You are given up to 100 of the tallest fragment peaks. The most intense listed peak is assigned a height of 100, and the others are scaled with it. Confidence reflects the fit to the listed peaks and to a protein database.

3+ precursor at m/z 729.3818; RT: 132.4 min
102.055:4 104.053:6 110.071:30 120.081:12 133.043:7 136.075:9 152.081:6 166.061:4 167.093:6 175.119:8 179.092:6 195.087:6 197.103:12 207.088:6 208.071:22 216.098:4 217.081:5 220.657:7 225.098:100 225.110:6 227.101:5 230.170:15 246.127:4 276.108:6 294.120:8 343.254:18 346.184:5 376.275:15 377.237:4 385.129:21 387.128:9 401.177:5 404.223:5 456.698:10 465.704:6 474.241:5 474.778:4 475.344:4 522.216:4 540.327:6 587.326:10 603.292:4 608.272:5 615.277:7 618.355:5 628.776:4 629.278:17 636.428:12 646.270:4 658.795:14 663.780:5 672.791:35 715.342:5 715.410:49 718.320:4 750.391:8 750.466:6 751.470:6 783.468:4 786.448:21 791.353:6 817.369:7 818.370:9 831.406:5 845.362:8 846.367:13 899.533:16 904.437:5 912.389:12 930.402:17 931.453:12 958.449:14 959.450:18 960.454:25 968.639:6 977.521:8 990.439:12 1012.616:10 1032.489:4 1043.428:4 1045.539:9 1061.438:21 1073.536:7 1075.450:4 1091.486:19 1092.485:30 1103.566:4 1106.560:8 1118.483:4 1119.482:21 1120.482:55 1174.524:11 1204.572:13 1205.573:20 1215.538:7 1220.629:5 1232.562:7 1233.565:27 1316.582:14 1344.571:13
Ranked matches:
  VPTGC(+57.02)GEQTMILLAPTLAASR (prob. 0.90)
Elemental formula: C93H160N26O30S2
Source protein: C4a anaphylatoxin (A0ABI7YU38)
Protein positions: 1110-1130
Protein's organism: Felis catus
Observed mass: 2185.124 Da
Stretches of unproven order: V1-T9, T16-L17, A18-S20
Fragment annotation: 102.055 immonium E | 104.053 immonium M | 133.043 immonium C(cam) | 175.119 y1 | 404.223 y4 | 618.355 y6 | 715.410 y7 | 786.448 y8 | 899.533 y9 | 912.389 b9-H2O | 930.402 b9 | 1012.616 y10 | 1043.428 b10-H2O | 1061.438 b10 | 1174.524 b11

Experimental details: The sample is from Felis catus. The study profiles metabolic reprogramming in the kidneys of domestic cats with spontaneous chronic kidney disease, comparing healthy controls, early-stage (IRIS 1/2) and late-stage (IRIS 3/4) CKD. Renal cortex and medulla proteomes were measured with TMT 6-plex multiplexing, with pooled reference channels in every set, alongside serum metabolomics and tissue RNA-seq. Recorded for this sample: material: kidney medulla. The sample was digested using trypsin. Instrument for these spectra: Orbitrap Fusion Lumos.